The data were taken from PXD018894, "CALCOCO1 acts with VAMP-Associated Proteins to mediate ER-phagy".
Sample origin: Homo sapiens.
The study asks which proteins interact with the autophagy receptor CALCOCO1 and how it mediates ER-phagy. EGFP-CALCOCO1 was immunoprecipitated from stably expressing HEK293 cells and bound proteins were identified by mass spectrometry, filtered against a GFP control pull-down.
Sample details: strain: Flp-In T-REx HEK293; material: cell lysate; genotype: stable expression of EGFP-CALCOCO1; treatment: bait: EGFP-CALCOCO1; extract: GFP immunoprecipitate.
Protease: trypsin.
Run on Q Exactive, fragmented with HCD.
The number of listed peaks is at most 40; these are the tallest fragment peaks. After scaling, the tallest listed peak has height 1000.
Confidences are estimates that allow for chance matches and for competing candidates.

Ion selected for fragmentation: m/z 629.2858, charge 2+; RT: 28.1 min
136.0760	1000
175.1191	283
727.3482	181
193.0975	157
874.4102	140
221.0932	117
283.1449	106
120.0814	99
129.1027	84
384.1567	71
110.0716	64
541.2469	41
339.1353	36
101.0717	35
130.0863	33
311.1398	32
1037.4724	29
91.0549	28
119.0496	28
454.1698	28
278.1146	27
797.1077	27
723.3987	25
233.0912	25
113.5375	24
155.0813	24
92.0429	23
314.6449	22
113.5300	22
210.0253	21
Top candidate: GYYFVSGGHDR
Est. probability: 99%
Theoretical neutral mass: 1256.5574 Da | Mass error: -0.3 ppm | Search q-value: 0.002 | Protein's organism: Homo sapiens | Precursor neutral mass: 1256.557 Da | Specificity: one end was not made by the enzyme | Order not shown by the fragments: G1-Y2, G7-D10
Identified fragments: 110.0716 -> immonium H, 120.0814 -> immonium F, 136.0760 -> immonium Y, 175.1191 -> y1, 193.0975 -> a2, 221.0932 -> b2, 283.1449 -> internal-YF-CO, 311.1398 -> internal-YF, 314.6449 -> y6++, 384.1567 -> b3, 541.2469 -> y5, 727.3482 -> y7, 874.4102 -> y8, 1037.4724 -> y9